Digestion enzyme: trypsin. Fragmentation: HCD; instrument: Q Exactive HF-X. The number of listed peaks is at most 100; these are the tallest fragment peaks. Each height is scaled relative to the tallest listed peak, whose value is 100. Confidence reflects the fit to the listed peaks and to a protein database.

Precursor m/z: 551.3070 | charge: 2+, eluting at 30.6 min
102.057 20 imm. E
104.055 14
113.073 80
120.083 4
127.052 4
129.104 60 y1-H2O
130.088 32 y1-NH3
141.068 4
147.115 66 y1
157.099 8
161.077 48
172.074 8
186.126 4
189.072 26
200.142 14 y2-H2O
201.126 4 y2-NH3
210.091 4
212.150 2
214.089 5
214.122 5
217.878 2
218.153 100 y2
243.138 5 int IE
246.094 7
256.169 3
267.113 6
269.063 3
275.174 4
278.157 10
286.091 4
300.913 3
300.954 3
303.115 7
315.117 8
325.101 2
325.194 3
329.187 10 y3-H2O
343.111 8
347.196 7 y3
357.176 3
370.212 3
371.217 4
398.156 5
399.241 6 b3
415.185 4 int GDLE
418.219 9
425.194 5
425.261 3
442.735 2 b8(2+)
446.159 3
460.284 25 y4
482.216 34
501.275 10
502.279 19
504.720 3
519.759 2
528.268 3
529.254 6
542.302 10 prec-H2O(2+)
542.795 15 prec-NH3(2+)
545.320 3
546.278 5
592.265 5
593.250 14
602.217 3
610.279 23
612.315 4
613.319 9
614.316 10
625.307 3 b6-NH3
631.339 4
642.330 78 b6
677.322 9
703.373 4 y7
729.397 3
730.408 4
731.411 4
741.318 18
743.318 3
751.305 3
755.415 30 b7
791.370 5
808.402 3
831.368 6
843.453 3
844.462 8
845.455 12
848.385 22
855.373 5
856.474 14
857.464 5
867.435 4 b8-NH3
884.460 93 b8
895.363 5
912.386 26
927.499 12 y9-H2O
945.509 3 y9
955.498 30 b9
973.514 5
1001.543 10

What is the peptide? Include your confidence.
* RIEAGDLEAK - almost certain
Probably co-isolated: GMGNMQGM[+15.9949]MK/2 at m/z 550.73, with b2 189.072, b3 246.094, y2 278.157, y3 425.194, y4 482.216, y5 610.279, y6 741.318, y8 912.386